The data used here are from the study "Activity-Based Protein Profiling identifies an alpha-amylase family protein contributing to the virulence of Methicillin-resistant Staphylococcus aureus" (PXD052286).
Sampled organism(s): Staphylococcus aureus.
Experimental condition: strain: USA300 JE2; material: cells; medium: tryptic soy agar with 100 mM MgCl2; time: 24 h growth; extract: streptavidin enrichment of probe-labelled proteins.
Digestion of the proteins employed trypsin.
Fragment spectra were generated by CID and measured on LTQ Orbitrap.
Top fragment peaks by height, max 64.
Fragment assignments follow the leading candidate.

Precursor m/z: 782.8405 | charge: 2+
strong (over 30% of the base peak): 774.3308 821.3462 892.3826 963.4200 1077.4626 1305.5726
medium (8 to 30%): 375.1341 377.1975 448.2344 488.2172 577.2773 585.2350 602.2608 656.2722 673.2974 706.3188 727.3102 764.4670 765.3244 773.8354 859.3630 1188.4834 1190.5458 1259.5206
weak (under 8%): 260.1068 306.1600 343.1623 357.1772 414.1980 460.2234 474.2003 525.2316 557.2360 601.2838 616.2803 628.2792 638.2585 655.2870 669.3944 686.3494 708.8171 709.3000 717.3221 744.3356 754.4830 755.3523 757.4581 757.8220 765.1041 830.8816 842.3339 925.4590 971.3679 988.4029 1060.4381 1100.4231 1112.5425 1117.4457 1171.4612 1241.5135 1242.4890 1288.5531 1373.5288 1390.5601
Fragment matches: 260.1068 b2, 306.1600 y2, 343.1623 internal DLN, 357.1772 internal QDL, 375.1341 b3, 377.1975 y3, 414.1980 internal DLNA, 448.2344 y4, 460.2234 a4, 488.2172 b4, 577.2773 y5, 585.2350 b5-NH3, 602.2608 b5, 655.2870 b6-H2O, 656.2722 b6-NH3, 673.2974 b6, 706.3188 y6, 717.3221 y13++, 727.3102 b7-NH3, 744.3356 b7, 773.8354 precursor-H2O++, 774.3308 precursor-NH3++, 821.3462 y7, 842.3339 b8-NH3, 859.3630 b8, 892.3826 y8, 963.4200 y9, 988.4029 b9, 1060.4381 y10-NH3, 1077.4626 y10, 1100.4231 b10-NH3, 1117.4457 b10, 1171.4612 b11-NH3, 1188.4834 b11, 1190.5458 y11, 1241.5135 b12-H2O, 1242.4890 b12-NH3, 1259.5206 b12, 1288.5531 y12-NH3, 1305.5726 y12, 1373.5288 b13-NH3, 1390.5601 b13
Proposed peptides:
- MQDLNAADEEAAMR [firm, 99%]
Monoisotopic mass: 1563.6657 Da; Mass error: +0.5 ppm; Species: Staphylococcus aureus; Neutral mass: 1563.666 Da; Stretches of unproven order: none